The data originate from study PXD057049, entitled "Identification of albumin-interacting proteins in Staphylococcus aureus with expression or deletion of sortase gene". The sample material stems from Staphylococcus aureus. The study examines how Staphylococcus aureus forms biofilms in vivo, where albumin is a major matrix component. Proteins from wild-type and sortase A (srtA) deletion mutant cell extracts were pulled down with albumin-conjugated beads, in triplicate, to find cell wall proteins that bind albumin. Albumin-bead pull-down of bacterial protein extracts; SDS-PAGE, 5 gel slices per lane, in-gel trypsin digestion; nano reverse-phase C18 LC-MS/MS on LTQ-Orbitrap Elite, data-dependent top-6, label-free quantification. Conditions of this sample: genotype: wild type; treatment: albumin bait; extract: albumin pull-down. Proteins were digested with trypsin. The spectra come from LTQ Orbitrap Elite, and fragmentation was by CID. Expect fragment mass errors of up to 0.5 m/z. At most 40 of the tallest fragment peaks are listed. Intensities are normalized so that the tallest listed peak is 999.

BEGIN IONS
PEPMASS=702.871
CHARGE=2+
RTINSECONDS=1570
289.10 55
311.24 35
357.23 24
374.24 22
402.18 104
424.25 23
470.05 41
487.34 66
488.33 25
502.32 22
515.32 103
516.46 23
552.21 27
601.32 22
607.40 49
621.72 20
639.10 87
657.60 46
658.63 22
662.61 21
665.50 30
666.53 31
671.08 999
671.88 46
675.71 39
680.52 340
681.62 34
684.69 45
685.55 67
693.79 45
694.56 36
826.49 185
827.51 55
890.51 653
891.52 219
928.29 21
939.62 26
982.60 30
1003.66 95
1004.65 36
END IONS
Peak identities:
552.21 → y4+
890.51 → y7+
1003.66 → y8+
502.32 → y8++
639.10 → y10++
289.10 → b3+
402.18 → b4+
515.32 → b5+
982.60 → b9+
374.24 → a4+
487.34 → a5+
516.46 → b5+ isotope
891.52 → y7+ isotope
1004.65 → y8+ isotope
Best candidate: GAC[+57.0215]LLPKIETM[+15.9949]R - confident
Modifications: carbamidomethylation on C3 and oxidation on M11
Matched intensity: 40%
Source protein: Albumin (ALB, P02769)
Protein positions: 198-209